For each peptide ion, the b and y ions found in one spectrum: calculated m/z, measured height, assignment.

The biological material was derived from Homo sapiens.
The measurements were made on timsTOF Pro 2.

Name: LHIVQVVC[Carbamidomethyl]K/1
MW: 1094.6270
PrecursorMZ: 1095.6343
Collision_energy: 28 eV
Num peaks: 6
364.234 100 b_3+
406.212 97 y_3+
463.303 42 b_4+
690.430 85 b_6+
789.498 81 b_7+
949.529 75 b_8+

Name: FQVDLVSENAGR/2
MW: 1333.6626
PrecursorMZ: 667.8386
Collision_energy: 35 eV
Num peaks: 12
276.134 70 b_2+
490.230 41 b_4+
546.263 39 y_5+
603.314 39 b_5+
633.295 100 y_6+
702.382 40 b_6+
732.363 99 y_7+
789.414 34 b_7+
845.448 42 y_8+
960.474 59 y_9+
1059.543 77 y_10+
1187.601 41 y_11+

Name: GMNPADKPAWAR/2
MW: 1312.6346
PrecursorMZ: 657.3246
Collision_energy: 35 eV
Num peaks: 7
586.229 5 b_6+
600.325 40 y_5+
728.420 58 y_6+
843.447 36 y_7+
882.414 8 b_9+
914.484 100 y_8+
1011.537 37 y_9+

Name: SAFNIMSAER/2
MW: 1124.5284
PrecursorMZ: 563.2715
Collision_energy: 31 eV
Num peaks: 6
420.188 27 b_4+
462.231 68 y_4+
593.271 97 y_5+
706.355 46 y_6+
820.398 100 y_7+
967.467 41 y_8+

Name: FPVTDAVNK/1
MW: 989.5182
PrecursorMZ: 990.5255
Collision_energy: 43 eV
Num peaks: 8
344.197 63 b_3+
431.261 100 y_4+
546.288 49 y_5+
631.309 72 b_6+
647.336 53 y_6+
730.377 52 b_7+
843.457 92 y_8+
844.420 51 b_8+

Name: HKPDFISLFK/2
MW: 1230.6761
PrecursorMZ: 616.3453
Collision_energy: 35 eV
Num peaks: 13
266.161 22 b_2+
294.181 45 y_2+
407.265 77 y_3+
494.297 34 y_4+
607.381 56 y_5+
625.309 13 b_5+
738.393 57 b_6+
754.450 27 y_6+
825.425 19 b_7+
869.477 27 y_7+
938.509 31 b_8+
966.529 100 y_8+
1085.578 31 b_9+

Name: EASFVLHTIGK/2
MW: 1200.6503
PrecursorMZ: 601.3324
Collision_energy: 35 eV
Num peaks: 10
418.266 44 y_4+
435.187 33 b_4+
555.325 49 y_5+
668.409 89 y_6+
767.477 100 y_7+
784.399 56 b_7+
885.446 16 b_8+
914.546 39 y_8+
998.531 25 b_9+
1001.578 25 y_9+

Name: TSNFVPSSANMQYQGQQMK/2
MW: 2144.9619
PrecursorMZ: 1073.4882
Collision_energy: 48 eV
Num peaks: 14
303.130 73 b_3+
406.212 44 y_3+
450.198 85 b_4+
549.267 87 b_5+
591.292 54 y_5+
646.320 34 b_6+
882.414 37 y_7+
891.421 24 b_9+
1010.472 46 y_8+
1141.513 65 y_9+
1255.556 100 y_10+
1326.593 54 y_11+
1413.625 61 y_12+
1597.710 75 y_14+

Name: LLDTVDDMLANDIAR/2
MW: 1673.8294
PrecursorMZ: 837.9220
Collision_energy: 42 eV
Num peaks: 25
227.175 24 b_2+
246.156 14 y_2+
342.202 61 b_3+
359.240 23 y_3+
443.250 45 b_4+
474.267 16 y_4+
542.318 28 b_5+
588.310 40 y_5+
657.345 15 b_6+
659.347 75 y_6+
772.372 38 b_7+
772.431 95 y_7+
903.413 4 b_8+
903.472 41 y_8+
1016.497 15 b_9+
1018.499 56 y_9+
1087.534 6 b_10+
1133.526 100 y_10+
1201.577 6 b_11+
1232.594 14 y_11+
1316.604 3 b_12+
1333.642 10 y_12+
1429.688 4 b_13+
1448.669 9 y_13+
1561.753 9 y_14+

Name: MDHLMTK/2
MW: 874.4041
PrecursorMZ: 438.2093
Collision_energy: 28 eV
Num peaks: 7
379.201 85 y_3+
384.134 100 b_3+
492.285 92 y_4+
497.218 59 b_4+
628.258 86 b_5+
629.344 50 y_5+
744.371 42 y_6+

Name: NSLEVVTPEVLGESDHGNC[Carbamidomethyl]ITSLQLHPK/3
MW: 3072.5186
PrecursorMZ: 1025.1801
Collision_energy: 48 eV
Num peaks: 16
444.209 29 b_4+
543.277 42 b_5+
622.367 62 y_5+
642.346 56 b_6+
735.451 27 y_6+
743.393 37 b_7+
822.483 40 y_7+
918.439 6 y_16++
923.531 8 y_8+
946.950 80 y_17++
1166.073 56 y_21++
1181.641 18 b_11+
1216.597 64 y_22++
1266.132 33 y_23++
1315.666 100 y_24++
1504.769 26 y_13+